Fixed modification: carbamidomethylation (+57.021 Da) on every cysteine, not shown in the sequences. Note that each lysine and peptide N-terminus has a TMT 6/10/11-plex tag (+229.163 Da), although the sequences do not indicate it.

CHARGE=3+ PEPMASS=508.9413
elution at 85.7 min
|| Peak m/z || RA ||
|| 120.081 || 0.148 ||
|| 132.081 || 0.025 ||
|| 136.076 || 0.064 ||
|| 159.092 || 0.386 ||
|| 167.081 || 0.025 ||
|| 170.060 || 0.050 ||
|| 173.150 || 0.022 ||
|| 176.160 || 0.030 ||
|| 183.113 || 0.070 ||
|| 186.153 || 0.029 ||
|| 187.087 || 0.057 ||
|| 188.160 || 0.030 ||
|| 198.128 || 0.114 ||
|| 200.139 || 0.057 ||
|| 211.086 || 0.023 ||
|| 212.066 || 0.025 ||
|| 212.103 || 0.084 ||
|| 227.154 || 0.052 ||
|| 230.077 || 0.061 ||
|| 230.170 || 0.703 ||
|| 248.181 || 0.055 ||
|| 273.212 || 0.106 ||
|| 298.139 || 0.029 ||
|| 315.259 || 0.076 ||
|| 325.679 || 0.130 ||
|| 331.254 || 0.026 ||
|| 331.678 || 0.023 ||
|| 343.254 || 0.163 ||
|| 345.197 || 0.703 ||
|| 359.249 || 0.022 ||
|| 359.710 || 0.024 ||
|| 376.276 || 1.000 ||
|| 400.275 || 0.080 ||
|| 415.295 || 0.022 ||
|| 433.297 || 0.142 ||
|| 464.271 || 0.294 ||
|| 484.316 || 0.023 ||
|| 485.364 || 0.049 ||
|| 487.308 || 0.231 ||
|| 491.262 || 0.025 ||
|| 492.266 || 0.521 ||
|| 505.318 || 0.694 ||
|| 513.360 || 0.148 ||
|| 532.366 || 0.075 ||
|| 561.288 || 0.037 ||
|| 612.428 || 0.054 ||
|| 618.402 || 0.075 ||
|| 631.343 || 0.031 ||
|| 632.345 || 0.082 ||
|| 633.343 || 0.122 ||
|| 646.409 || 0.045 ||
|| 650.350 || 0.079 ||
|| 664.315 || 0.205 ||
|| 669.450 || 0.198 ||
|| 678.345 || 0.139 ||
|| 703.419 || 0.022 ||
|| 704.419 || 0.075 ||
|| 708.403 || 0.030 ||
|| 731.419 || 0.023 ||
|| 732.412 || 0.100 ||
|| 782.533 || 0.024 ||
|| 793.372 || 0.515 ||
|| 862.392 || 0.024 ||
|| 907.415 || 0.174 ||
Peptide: DFWDNLEK
Assignment confidence: near certain, 99%
Chemical formula: C65[13C]8H107N13[15N]2O20
Mass error: -0.3 ppm
Matched intensity: 66%
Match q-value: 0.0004
Protein: Apolipoprotein A-I (Apoa1, Q00623)
Protein positions: 93-100
Organism: Mus musculus
Measured neutral mass: 1523.802 Da
Matched peaks:
376.276 → y1+
230.170 → whole tag
345.197 → b1+
505.318 → y2+
492.266 → b2+
793.372 → b4+
159.092 → imm(W)
464.271 → a2+
487.308 → y2-H2O+
907.415 → b5+
120.081 → imm(F)
678.345 → b3+
650.350 → a3+
618.402 → y3+
230.077 → internal DN
359.249 → y1-NH3+

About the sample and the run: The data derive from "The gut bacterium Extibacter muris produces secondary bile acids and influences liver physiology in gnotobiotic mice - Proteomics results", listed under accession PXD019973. Sample: Mus musculus. Sample details: material: liver. Proteins were cut into peptides with trypsin. Mass spectrometer: Q Exactive HF.